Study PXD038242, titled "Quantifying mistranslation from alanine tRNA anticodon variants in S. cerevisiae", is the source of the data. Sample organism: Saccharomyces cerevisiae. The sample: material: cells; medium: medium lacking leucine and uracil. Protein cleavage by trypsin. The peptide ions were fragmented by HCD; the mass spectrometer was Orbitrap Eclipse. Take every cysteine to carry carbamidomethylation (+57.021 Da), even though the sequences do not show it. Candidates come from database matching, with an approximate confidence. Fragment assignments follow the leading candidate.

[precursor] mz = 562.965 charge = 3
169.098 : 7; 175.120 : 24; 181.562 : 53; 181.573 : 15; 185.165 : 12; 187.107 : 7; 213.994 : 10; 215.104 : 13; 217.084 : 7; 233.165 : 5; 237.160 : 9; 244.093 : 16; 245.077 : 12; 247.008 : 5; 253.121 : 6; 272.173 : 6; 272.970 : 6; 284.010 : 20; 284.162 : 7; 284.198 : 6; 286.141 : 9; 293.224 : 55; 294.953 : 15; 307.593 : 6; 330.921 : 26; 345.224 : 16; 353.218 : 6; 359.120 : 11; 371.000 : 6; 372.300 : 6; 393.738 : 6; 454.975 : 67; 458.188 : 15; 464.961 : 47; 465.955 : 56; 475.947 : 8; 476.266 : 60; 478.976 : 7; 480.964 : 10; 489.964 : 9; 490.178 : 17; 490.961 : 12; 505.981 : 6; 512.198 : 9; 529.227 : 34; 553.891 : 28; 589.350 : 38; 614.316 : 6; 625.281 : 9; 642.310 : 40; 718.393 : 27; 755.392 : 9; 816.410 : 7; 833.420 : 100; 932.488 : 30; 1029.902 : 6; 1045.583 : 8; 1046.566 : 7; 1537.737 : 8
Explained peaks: 175.120 [y1], 345.224 [y2], 476.266 [y3], 589.350 [y4], 718.393 [y5], 833.420 [y6], 932.488 [y7], 244.093 [b2], 359.120 [b3], 458.188 [b4], 529.227 [b5], 642.310 [b6], 755.392 [b7], 512.198 [b5-NH3], 625.281 [b6-NH3], 614.316 [a6], 187.107 [internal DV-CO], 215.104 [internal DV], 217.084 [internal ED-CO], 245.077 [internal ED], 284.198 [internal VAL], 286.141 [internal DVA]
Putative IDs:
* NEDVALIVDEIMK(ac)R (99%)
Molecular formula: C72H123N19O25S
Bonds covered: 12 of 13
Source protein: Bud site selection protein RAX1 (RAX1, Q08760)
Order not fixed by the main ion series: N1-E2